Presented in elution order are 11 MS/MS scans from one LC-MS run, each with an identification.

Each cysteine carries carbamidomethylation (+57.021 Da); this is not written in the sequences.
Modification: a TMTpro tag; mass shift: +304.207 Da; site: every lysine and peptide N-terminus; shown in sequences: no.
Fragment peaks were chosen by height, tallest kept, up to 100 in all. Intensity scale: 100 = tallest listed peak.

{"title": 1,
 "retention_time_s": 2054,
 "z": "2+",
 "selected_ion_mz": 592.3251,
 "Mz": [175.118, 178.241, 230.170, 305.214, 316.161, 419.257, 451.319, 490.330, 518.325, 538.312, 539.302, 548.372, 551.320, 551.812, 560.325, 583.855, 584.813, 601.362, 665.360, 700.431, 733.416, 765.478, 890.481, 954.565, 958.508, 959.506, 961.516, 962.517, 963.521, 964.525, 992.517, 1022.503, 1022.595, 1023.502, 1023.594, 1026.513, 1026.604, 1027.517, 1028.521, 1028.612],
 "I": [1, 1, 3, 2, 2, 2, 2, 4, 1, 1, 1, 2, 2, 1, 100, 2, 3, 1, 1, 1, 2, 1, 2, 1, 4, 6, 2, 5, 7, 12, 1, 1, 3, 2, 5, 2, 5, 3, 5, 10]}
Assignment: NVM[Oxidation]VSTGR
Posterior probability: 0.90
Other candidates: none
Mods: oxidation on M3
Matched intensity: 54%
Precursor neutral mass: 1182.636 Da
Matched peaks: 175.118 [y1], 305.214 [whole tag], 316.161 [y3-NH3], 419.257 [b1], 490.330 [a2], 518.325 [b2], 560.325 [precursor-CH4SO(2+)], 601.362 [b3-CH4SO], 665.360 [b3], 700.431 [b4-CH4SO], 992.517 [b7-NH3]

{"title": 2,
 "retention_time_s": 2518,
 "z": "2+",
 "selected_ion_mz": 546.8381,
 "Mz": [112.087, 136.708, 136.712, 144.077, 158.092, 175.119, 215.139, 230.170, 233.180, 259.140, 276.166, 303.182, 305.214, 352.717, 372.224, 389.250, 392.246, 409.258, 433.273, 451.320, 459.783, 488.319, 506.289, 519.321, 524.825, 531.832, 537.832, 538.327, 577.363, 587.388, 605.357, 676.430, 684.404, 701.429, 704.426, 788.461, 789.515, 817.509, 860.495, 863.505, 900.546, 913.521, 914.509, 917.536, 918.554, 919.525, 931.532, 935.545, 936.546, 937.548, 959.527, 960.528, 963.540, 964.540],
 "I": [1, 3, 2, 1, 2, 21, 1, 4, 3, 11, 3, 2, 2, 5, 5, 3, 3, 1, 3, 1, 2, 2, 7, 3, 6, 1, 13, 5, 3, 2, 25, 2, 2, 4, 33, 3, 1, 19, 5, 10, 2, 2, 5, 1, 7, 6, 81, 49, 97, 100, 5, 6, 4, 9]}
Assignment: SNVVITR
Posterior probability: 0.99
Other candidates: none
Mods: only the fixed ones
Matched intensity: 29%
Precursor neutral mass: 1091.662 Da
Matched peaks: 112.087 [R-NH3 immonium], 158.092 [y1-NH3], 175.119 [y1], 259.140 [y2-NH3], 276.166 [y2], 305.214 [whole tag], 372.224 [y3-NH3], 389.250 [y3], 392.246 [b1], 488.319 [y4], 506.289 [b2], 537.832 [precursor-H2O(2+)], 538.327 [precursor-NH3(2+)], 577.363 [a3], 587.388 [y5], 605.357 [b3], 676.430 [a4], 684.404 [y6-NH3], 701.429 [y6], 704.426 [b4], 789.515 [a5], 817.509 [b5], 900.546 [b6-H2O], 918.554 [b6]

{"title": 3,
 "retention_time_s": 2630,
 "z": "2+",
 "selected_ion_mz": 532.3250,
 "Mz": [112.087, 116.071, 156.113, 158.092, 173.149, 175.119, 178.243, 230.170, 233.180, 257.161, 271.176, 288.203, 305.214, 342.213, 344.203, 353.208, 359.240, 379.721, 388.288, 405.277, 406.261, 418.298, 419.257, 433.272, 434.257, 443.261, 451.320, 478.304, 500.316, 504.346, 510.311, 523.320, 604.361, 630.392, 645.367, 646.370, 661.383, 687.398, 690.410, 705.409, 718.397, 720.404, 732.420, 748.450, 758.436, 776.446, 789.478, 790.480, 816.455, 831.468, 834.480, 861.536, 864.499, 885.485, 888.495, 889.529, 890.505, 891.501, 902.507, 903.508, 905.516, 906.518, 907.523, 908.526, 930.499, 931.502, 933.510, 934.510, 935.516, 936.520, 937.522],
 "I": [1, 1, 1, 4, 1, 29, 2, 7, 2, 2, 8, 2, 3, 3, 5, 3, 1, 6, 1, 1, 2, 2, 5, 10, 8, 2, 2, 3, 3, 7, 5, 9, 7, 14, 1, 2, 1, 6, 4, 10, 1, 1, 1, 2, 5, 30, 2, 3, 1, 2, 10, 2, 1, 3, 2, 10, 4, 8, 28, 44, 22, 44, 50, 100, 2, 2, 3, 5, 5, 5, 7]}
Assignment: EVATAIR
Posterior probability: 0.90
Other candidates: none
Mods: only the fixed ones
Matched intensity: 27%
Precursor neutral mass: 1062.635 Da
Matched peaks: 112.087 [R-NH3 immonium], 158.092 [y1-NH3], 175.119 [y1], 257.161 [y5-H2O(2+)], 271.176 [y2-NH3], 288.203 [y2], 305.214 [whole tag], 342.213 [y3-NH3], 359.240 [y3], 406.261 [a1], 434.257 [b1], 443.261 [y4-NH3], 523.320 [precursor-H2O(2+)], 604.361 [b3], 630.392 [y6], 687.398 [b4-H2O], 705.409 [b4], 748.450 [a5], 758.436 [b5-H2O], 776.446 [b5], 861.536 [a6], 889.529 [b6]

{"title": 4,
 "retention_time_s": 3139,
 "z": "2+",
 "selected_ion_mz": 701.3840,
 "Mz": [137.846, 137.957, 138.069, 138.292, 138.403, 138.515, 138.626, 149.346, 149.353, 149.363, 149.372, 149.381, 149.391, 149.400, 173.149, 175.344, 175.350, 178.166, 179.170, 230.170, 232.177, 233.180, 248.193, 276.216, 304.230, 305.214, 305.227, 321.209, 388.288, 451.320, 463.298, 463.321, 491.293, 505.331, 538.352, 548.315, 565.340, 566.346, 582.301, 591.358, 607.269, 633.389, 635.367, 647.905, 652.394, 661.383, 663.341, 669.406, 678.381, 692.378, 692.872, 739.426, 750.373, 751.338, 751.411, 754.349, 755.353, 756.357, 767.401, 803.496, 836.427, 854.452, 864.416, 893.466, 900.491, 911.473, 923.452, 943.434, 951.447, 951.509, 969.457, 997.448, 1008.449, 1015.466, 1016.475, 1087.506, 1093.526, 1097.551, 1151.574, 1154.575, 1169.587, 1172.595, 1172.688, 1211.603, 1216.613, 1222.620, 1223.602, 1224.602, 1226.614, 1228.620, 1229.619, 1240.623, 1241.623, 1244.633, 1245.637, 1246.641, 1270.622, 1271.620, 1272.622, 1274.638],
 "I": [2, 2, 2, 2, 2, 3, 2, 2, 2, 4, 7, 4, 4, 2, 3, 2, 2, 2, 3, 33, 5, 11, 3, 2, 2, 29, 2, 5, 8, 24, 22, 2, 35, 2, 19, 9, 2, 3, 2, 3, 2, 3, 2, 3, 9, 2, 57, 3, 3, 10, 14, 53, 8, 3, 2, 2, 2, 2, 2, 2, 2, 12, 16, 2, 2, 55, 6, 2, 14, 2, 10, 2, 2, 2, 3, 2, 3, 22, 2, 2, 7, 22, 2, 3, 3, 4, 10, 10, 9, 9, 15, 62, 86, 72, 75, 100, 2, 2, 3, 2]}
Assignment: WGDSNSK
Posterior probability: 0.99
Other candidates: none
Mods: only the fixed ones
Matched intensity: 35%
Precursor neutral mass: 1400.753 Da
Matched peaks: 305.214 [whole tag], 451.320 [y1], 463.298 [a1], 491.293 [b1], 538.352 [y2], 548.315 [b2], 635.367 [y3-NH3], 652.394 [y3], 663.341 [b3], 692.378 [precursor-H2O(2+)], 692.872 [precursor-NH3(2+)], 739.426 [y4], 750.373 [b4], 854.452 [y5], 864.416 [b5], 893.466 [y6-H2O], 911.473 [y6], 923.452 [a6], 951.447 [b6]

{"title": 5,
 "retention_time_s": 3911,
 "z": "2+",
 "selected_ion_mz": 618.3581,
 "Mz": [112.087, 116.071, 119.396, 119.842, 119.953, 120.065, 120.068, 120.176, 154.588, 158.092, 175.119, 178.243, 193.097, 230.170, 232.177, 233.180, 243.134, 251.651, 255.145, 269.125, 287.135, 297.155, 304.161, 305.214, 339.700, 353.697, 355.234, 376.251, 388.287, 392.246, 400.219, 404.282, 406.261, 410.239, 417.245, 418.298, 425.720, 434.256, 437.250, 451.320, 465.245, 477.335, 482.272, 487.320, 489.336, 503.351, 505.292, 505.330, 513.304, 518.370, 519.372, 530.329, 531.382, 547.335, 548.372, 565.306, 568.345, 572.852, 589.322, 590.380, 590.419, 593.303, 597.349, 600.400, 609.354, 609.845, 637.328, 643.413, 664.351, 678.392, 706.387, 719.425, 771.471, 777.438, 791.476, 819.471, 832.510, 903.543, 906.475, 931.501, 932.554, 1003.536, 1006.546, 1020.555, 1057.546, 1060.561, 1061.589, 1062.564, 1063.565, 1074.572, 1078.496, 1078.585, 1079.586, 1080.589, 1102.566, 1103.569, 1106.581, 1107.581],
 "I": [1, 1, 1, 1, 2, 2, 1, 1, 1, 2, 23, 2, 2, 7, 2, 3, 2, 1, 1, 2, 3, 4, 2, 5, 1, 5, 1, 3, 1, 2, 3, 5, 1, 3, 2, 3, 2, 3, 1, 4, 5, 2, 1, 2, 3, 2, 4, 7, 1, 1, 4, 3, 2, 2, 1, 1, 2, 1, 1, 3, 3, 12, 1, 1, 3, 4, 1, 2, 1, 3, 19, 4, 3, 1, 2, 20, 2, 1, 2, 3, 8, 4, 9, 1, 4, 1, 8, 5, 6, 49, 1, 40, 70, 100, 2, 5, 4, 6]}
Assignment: CQLLLER
Posterior probability: 0.99
Other candidates: none
Mods: only the fixed ones
Matched intensity: 24%
Precursor neutral mass: 1234.702 Da
Matched peaks: 112.087 [R-NH3 immonium], 158.092 [y1-NH3], 175.119 [y1], 287.135 [y2-NH3], 304.161 [y2], 305.214 [whole tag], 355.234 [int QLL], 400.219 [y3-NH3], 417.245 [y3], 437.250 [a1], 465.245 [b1], 513.304 [y4-NH3], 530.329 [y4], 565.306 [a2], 593.303 [b2], 609.354 [precursor-H2O(2+)], 609.845 [precursor-NH3(2+)], 643.413 [y5], 678.392 [a3], 706.387 [b3], 771.471 [y6], 791.476 [a4], 819.471 [b4], 932.554 [b5], 1061.589 [b6]

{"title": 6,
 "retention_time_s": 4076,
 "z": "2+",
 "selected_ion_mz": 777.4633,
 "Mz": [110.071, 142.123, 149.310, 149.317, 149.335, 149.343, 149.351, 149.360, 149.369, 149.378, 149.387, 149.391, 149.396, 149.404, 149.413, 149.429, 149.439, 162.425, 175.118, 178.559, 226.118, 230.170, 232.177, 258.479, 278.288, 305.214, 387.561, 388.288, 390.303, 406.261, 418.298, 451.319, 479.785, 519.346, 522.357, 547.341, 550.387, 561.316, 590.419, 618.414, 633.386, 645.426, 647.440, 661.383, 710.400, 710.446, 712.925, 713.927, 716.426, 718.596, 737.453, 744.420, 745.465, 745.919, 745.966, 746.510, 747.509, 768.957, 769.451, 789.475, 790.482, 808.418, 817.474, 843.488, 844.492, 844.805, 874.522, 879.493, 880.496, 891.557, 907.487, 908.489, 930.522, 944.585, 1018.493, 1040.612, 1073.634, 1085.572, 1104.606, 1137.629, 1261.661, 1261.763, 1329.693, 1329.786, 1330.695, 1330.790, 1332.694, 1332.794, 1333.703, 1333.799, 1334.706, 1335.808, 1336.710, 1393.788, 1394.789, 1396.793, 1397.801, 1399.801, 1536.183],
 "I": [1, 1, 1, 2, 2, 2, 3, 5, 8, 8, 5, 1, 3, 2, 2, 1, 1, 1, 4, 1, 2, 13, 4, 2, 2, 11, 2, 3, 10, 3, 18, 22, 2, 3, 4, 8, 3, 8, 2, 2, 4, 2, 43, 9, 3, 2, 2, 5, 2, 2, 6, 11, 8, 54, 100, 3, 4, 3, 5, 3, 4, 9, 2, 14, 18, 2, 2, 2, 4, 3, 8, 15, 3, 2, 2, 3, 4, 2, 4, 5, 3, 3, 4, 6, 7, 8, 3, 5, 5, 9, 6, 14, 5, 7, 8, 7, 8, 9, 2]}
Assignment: IENM[Oxidation]VPVK
Posterior probability: 0.99
Other candidates: none
Mods: oxidation on M4
Matched intensity: 28%
Precursor neutral mass: 1552.912 Da
Matched peaks: 305.214 [whole tag], 390.303 [a1], 418.298 [b1], 451.319 [y1], 519.346 [a2], 547.341 [b2], 550.387 [y2], 633.386 [a3], 647.440 [y3], 661.383 [b3], 744.420 [b4-CH4SO], 745.465 [precursor-CH4SO(2+)], 746.510 [y4], 768.957 [precursor-NH3(2+)], 808.418 [b4], 843.488 [b5-CH4SO], 879.493 [a5], 907.487 [b5]

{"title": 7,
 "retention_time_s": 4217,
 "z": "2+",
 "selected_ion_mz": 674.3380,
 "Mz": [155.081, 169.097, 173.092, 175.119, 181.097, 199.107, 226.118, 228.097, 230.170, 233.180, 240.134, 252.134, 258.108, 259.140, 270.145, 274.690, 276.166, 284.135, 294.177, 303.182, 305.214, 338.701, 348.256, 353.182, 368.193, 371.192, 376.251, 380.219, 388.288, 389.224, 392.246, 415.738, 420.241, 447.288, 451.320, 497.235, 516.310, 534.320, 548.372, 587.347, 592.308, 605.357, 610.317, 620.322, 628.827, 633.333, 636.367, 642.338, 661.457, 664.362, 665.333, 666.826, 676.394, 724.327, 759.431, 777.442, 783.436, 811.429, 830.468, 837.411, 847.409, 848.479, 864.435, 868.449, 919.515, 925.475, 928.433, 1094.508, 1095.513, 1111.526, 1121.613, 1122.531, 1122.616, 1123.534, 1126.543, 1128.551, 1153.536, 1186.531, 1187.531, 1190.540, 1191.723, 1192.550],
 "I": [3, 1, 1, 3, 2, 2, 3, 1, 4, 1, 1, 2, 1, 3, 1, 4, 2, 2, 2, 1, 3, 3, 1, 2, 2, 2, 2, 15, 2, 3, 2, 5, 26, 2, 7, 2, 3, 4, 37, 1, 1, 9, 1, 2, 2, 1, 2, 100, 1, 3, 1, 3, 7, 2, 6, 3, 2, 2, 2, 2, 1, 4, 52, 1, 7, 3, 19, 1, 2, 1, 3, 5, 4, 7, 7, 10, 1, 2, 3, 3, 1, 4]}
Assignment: DPFFGGM[Oxidation]TR
Posterior probability: 0.90
Other candidates: none
Mods: oxidation on M7
Matched intensity: 49%
Precursor neutral mass: 1346.661 Da
Matched peaks: 175.119 [y1], 259.140 [y2-NH3], 276.166 [y2], 305.214 [whole tag], 392.246 [a1], 420.241 [b1], 636.367 [a3], 642.338 [precursor-CH4SO(2+)], 664.362 [b3], 665.333 [precursor-H2O(2+)], 783.436 [a4], 811.429 [b4], 864.435 [y8-CH4SO], 868.449 [b5], 925.475 [b6], 928.433 [y8]

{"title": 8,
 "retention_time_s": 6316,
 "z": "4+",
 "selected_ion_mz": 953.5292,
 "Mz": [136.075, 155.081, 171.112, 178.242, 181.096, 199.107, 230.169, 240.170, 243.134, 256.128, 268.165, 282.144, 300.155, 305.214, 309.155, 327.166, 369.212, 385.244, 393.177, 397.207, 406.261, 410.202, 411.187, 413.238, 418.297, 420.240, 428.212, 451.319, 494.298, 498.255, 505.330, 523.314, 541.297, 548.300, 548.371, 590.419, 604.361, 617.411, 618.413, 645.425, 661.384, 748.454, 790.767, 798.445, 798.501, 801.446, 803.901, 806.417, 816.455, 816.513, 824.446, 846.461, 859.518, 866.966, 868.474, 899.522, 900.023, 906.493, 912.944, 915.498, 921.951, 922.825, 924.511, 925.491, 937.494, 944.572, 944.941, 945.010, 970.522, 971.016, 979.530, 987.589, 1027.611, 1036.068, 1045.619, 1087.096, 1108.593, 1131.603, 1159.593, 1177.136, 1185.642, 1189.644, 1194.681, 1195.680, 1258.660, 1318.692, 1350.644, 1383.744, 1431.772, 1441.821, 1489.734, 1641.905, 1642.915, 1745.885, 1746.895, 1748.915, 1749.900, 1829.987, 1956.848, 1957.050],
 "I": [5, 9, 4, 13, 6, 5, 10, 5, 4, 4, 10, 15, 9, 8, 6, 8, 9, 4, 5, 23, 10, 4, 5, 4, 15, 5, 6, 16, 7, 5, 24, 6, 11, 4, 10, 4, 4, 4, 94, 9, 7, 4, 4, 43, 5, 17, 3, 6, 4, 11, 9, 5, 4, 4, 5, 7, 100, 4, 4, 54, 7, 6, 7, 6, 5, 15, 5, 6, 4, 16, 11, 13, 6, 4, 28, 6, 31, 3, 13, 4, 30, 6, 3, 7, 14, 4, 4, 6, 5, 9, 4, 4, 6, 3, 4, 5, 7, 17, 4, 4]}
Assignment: TVIPTQTPGLEPTTLQPTTVLESDGERPPK
Posterior probability: 0.99
Other candidates: none
Mods: only the fixed ones
Matched intensity: 56%
Precursor neutral mass: 3810.088 Da
Matched peaks: 155.081 [int PG], 171.112 [int GL], 181.096 [int PT-H2O], 199.107 [int PT], 243.134 [int LE], 256.128 [int TPG], 268.165 [int PGL], 282.144 [int GLE-H2O], 300.155 [int GLE], 305.214 [whole tag], 309.155 [int PTQ-H2O], 327.166 [int PTQ], 369.212 [int TPGL], 397.207 [int PGLE], 406.261 [b1], 413.238 [int PTTL], 428.212 [int PTQT], 451.319 [y1], 494.298 [y6(2+)], 505.330 [b2], 541.297 [int PTTLQ], 548.371 [y2], 590.419 [a3], 618.413 [b3], 645.425 [y3], 790.767 [y19(3+)], 798.501 [b5-H2O], 816.455 [y12(2+)], 816.513 [b5], 866.966 [y13(2+)], 906.493 [y14-H2O(2+)], 915.498 [y14(2+)], 922.825 [y23(3+)], 944.572 [b6], 970.522 [y15-H2O(2+)], 971.016 [y15-NH3(2+)], 979.530 [y15(2+)], 987.589 [y6], 1027.611 [b7-H2O], 1036.068 [y16(2+)], 1045.619 [b7], 1177.136 [y19-NH3(2+)], 1185.642 [y19(2+)], 1189.644 [y8], 1318.692 [y9], 1383.744 [y23(2+)], 1431.772 [y10], 1441.821 [b11], 1829.987 [y14]

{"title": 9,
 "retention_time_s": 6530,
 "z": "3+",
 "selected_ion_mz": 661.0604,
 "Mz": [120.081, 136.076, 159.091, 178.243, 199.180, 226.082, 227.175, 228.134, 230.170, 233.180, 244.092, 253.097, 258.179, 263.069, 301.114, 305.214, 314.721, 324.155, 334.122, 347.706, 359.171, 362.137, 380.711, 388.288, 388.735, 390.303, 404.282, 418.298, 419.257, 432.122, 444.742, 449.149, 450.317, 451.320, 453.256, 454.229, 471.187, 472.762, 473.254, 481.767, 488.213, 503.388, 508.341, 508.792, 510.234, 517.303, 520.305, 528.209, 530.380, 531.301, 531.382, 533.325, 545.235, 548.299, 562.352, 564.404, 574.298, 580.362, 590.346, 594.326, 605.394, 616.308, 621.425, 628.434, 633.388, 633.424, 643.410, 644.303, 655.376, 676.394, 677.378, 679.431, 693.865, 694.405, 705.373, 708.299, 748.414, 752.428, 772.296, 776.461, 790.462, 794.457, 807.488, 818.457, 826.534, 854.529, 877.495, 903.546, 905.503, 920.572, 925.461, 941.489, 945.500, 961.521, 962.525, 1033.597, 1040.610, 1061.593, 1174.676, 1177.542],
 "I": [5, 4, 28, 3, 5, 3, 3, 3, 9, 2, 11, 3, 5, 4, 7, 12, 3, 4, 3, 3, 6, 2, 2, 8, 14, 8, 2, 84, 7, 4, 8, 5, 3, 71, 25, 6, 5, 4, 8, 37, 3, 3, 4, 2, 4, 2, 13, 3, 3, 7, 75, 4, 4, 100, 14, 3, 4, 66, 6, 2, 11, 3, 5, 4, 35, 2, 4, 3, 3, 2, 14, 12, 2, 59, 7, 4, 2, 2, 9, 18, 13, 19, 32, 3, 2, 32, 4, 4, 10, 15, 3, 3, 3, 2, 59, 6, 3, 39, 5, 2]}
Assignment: LPFNEGVILNEK
Posterior probability: 0.99
Other candidates: none
Mods: only the fixed ones
Matched intensity: 49%
Precursor neutral mass: 1980.159 Da
Matched peaks: 120.081 [F immonium], 199.180 [int IL-CO], 226.082 [int NE-H2O], 227.175 [int IL], 228.134 [int LN], 244.092 [int NE], 301.114 [int NEG], 305.214 [whole tag], 347.706 [y3(2+)], 359.171 [int PFN], 390.303 [a1], 418.298 [b1], 451.320 [y1], 488.213 [int PFNE], 545.235 [int PFNEG], 562.352 [y2-H2O], 580.362 [y2], 644.303 [int PFNEGV], 655.376 [precursor-NH3(3+)], 676.394 [y3-H2O], 677.378 [y3-NH3], 694.405 [y3], 776.461 [b4], 790.462 [y4-NH3], 807.488 [y4], 903.546 [y5-NH3], 905.503 [b5], 920.572 [y5], 945.500 [b6-NH3], 962.525 [b6], 1033.597 [a7], 1061.593 [b7], 1174.676 [b8]
Probably co-isolated: LLPPEWM[Oxidation]DVEK [z=3] - 531.382 [b2], 628.434 [b3], 679.431 [y3], 794.457 [y4], 854.529 [b5], 941.489 [y5], 1040.610 [b6]

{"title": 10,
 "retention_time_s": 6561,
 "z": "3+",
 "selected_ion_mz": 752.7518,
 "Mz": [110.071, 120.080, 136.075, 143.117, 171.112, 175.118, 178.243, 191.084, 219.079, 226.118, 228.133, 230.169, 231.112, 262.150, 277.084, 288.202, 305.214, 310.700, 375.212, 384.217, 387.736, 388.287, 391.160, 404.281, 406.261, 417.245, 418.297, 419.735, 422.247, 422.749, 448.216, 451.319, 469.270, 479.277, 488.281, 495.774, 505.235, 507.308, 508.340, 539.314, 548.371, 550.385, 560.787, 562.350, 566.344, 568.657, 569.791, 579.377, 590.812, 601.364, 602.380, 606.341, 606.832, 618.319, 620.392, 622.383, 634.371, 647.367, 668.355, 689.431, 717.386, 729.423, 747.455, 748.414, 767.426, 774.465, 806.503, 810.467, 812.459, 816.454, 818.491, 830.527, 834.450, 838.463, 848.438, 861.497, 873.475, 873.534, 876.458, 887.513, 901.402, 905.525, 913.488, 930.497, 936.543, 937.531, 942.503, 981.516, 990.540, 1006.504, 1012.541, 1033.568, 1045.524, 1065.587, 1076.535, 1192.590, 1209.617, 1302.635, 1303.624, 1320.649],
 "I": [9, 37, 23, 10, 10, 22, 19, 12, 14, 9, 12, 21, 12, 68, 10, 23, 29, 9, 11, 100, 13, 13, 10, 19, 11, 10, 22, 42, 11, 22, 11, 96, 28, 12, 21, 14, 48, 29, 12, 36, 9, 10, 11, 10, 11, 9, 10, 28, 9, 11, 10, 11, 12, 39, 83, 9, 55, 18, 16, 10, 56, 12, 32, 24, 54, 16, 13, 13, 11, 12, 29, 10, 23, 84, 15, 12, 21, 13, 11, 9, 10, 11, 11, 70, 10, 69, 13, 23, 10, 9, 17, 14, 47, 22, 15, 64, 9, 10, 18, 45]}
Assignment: SSPATLEM[Oxidation]AIENLQK
Posterior probability: 0.90
Other candidates: none
Mods: oxidation on M8
Matched intensity: 11%
Precursor neutral mass: 2255.234 Da
Matched peaks: 305.214 [whole tag], 451.319 [y1], 479.277 [b2], 562.350 [y2-NH3], 579.377 [y2], 647.367 [b4], 748.414 [b5], 806.503 [y4], 861.497 [b6], 990.540 [b7]

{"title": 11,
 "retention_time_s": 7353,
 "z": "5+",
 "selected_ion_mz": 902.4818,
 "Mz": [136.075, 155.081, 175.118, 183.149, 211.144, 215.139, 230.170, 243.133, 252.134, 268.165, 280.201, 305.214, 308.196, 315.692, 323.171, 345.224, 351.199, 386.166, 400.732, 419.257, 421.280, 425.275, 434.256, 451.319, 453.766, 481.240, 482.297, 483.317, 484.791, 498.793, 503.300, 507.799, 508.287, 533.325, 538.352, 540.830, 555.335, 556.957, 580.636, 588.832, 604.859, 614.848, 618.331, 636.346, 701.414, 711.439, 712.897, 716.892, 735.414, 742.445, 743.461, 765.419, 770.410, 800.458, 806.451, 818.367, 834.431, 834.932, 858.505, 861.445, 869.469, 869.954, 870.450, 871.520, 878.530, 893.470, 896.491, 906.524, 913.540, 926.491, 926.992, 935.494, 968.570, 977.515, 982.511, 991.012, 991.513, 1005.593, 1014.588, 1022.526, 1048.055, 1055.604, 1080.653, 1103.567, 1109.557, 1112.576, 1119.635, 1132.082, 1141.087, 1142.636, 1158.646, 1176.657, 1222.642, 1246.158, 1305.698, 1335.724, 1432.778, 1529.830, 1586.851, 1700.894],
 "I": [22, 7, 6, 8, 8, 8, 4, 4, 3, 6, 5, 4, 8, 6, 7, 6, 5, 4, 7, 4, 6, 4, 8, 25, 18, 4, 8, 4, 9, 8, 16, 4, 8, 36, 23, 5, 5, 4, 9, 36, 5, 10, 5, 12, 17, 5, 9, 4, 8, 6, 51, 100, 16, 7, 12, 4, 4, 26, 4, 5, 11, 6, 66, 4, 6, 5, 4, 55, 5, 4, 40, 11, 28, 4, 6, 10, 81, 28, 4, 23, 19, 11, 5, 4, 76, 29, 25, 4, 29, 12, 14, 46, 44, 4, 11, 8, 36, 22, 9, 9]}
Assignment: KLDDQSEDEALELEGPLITPGSGSIYSSPGLYSK
Posterior probability: 0.99
Other candidates: none
Mods: only the fixed ones
Matched intensity: 36%
Precursor neutral mass: 4507.373 Da
Matched peaks: 136.075 [Y immonium], 268.165 [int GPL], 305.214 [whole tag], 386.166 [int PGSGS], 425.275 [int PLIT], 451.319 [y1], 483.317 [b3(2+)], 484.791 [y6(2+)], 538.352 [y2], 540.830 [b4(2+)], 604.859 [b5(2+)], 701.414 [y3], 712.897 [b7(2+)], 770.410 [b8(2+)], 834.932 [b9(2+)], 861.445 [b10-H2O(2+)], 870.450 [b10(2+)], 871.520 [y5], 893.470 [y15-H2O(2+)], 926.992 [b11(2+)], 968.570 [y6], 982.511 [b12-H2O(2+)], 991.513 [b12(2+)], 1048.055 [b13(2+)], 1055.604 [y7], 1080.653 [b4], 1103.567 [b14-H2O(2+)], 1112.576 [b14(2+)], 1132.082 [b15-H2O(2+)], 1141.087 [b15(2+)], 1142.636 [y8], 1246.158 [b17(2+)], 1305.698 [y9]
Probably co-isolated: EVPLYVNGPPIISSEAVQYAVR [z=3] - 175.118 [y1], 345.224 [y3], 508.287 [y4], 533.325 [b2], 636.346 [y5], 735.414 [y6], 743.461 [b4], 806.451 [y7], 906.524 [b5], 935.494 [y8], 1005.593 [b6], 1022.526 [y9], 1109.557 [y10], 1119.635 [b7], 1176.657 [b8], 1222.642 [y11], 1335.724 [y12], 1432.778 [y13], 1529.830 [y14], 1586.851 [y15], 1700.894 [y16]

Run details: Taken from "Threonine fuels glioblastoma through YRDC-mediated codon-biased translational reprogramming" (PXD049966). organism=Homo sapiens. Proteolysis: trypsin. For these measurements the instrument was Orbitrap Fusion Lumos and fragmentation was done by HCD.